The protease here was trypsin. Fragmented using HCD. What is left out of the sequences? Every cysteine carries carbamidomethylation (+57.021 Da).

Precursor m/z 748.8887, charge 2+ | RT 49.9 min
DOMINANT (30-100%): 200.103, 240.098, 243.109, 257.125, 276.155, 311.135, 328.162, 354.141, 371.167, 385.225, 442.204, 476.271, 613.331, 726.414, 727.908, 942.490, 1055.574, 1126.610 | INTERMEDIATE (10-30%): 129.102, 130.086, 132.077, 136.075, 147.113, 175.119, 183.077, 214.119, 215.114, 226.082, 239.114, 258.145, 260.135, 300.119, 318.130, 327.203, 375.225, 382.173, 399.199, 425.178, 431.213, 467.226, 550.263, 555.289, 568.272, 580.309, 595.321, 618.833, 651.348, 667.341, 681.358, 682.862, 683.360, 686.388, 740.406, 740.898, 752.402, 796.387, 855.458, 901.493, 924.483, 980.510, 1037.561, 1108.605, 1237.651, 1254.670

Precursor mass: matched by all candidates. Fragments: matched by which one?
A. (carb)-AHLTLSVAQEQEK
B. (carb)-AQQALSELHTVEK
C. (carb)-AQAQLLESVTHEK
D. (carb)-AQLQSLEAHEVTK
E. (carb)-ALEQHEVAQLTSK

Candidate B, (carb)-AQQALSELHTVEK.

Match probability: 0.99
Annotation:
ion	m/z
y1	147.113
y2	276.155
y3	375.225
y4	476.271
y5	613.331
y6	726.414
y7	855.458
y8	942.490
y9	1055.574
y10	1126.610
y11	1254.670
b2	243.109
b3	371.167
b4	442.204
b5	555.289
y1-H2O	129.102
y1-NH3	130.086
y2-H2O	258.145
y5-H2O	595.321
y8-H2O	924.483
y9-H2O	1037.561
y10-H2O	1108.605
y11-NH3	1237.651
y11-H2O^2	618.833
y12-H2O^2	682.862
y12-NH3^2	683.360
b2-NH3	226.082
b3-NH3	354.141
b4-NH3	425.178
a2	215.114
int. QA	200.103
int. HT	239.114
int. QQ	257.125
int. QQA	328.162
int. SELH	467.226